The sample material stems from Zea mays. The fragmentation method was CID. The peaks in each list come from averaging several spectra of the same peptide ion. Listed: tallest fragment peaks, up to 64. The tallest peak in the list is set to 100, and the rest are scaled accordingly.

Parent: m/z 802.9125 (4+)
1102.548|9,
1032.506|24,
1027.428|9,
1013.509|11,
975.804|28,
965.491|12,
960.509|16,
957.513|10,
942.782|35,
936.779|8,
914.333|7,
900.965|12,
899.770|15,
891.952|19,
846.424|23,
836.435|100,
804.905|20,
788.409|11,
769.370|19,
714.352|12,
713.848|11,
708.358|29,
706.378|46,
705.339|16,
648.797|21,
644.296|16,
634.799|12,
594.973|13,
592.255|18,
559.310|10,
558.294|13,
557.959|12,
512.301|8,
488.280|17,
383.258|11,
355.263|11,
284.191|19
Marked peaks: 284.191 -> b3, 355.263 -> a4, 383.258 -> b4, 512.301 -> b5, 557.959 -> y15+++, 558.294 -> y15+++ M+1, 592.255 -> b10++, 648.797 -> b11++, 705.339 -> b12++, 706.378 -> y13++, 708.358 -> y7, 769.370 -> b13++, 846.424 -> y22+++, 891.952 -> y16-NH3++, 899.770 -> y23+++, 942.782 -> y24+++, 965.491 -> y9, 975.804 -> y25+++, 1032.506 -> y27+++, 1102.548 -> y10
Interpretation: LGLVEC[+57.0215]MNHELLQPYPVLHEKPGDLVAH
Certainty: 98%
Explained intensity: 57%